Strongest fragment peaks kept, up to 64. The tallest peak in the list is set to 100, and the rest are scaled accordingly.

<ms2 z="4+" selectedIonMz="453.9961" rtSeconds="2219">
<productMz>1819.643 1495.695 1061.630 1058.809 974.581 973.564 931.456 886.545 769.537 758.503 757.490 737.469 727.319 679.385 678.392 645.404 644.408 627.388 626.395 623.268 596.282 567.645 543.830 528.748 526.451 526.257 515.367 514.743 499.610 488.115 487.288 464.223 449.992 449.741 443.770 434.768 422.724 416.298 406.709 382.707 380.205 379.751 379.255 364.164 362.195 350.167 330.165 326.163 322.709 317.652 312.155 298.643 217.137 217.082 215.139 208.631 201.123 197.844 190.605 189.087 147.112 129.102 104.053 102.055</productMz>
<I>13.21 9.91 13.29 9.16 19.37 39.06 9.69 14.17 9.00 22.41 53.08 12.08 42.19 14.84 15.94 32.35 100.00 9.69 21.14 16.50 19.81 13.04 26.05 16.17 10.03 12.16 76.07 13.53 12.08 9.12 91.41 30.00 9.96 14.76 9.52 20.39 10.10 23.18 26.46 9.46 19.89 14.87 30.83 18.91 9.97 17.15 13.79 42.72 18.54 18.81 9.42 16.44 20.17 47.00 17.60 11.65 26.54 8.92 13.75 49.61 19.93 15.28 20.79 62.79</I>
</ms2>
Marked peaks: y1 +K = 147.112, y3 +RL = 416.298, y4 +V = 515.367, y5 +E = 644.408, y5(2+) = 322.709, y6 +L = 757.490, y6(2+) = 379.255, y7 +E = 886.545, y7(2+) = 443.770, y8 +S = 973.564, y8(2+) = 487.288, y9(2+) +I = 543.830, b3 +NKH = 380.205, b3(2+) = 190.605, b5 +ES = 596.282, b5(2+) = 298.643, b6 +M = 727.319, b6(2+) = 364.164, b8(2+) +IS = 464.223, b9(2+) +E = 528.748, y1-H2O = 129.102, y5-H2O = 626.395, y5-NH3 = 627.388, y7-H2O(2+) = 434.768, b3-H2O = 362.195, prec-NH3(4+) = 449.741, int(ES-CO) = 189.087, int(IS) = 201.123, int(ES) = 217.082, int(ISE-H2O) = 312.155, int(ISE) = 330.165, immonium E = 102.055, immonium M = 104.053, prec-NH3(4+) 13C = 449.992
Top candidate: NKHESMISELEVRLK
Probability correct: 0.99
Alternative assignments: none close
Chemical formula: C77H133N23O25S | Calculated mass: 1811.9564 Da | Backbone bonds with an ion: 10 of 14 | Organism: Homo sapiens | Observed mass: 1811.955 Da | Residues whose order the peaks leave open: N1-H3, E4-S5, R13-L14

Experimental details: The sample was prepared from Homo sapiens. Protein digestion was performed with trypsin. Fragmentation by HCD.